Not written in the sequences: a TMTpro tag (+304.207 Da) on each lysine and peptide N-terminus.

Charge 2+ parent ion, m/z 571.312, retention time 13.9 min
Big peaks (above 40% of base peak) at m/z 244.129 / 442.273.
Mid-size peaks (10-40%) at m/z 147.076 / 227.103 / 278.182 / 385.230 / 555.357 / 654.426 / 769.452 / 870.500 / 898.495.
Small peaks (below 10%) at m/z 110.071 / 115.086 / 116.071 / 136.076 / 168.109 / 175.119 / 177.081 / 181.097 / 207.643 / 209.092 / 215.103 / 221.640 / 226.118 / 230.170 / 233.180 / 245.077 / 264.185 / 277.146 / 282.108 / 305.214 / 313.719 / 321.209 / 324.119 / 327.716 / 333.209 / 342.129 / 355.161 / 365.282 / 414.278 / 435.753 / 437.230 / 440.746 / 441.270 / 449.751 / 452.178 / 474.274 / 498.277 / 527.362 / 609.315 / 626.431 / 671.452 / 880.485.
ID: HLVDEPQ (very strong, 99%)
Molecular formula: C44[13C]7H81N11[15N]2O16
Share of listed intensity explained: 83%
Bond coverage: 6 of 6
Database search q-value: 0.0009
Source protein: Albumin (ALB, P02769)
Residues: 402-408
Taxon: Bos taurus
Observed mass: 1140.609 Da
Specificity: one end was not made by the enzyme
Order taken from the database: none
Explained peaks: immonium H = 110.071, y1 = 147.076, int(VD) = 215.103, y2-H2O = 226.118, y2-NH3 = 227.103, y2 = 244.129, int(DE) = 245.077, whole tag = 305.214, int(DEP-H2O) = 324.119, int(DEP) = 342.129, y3-H2O = 355.161, b4²⁺ = 385.230, a1 = 414.278, b5-H2O²⁺ = 440.746, b1 = 442.273, b5²⁺ = 449.751, b6²⁺ = 498.277, a2 = 527.362, b2 = 555.357, a3 = 626.431, b3 = 654.426, b4 = 769.452, a5 = 870.500, b5-H2O = 880.485, b5 = 898.495

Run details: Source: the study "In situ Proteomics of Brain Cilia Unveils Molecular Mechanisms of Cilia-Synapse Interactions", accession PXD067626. The biological source of the sample is Mus musculus. The sample: extract: streptavidin-enriched biotinylated proteins; fraction: fraction 2. Proteins were cut into peptides with trypsin. Acquired with HCD fragmentation.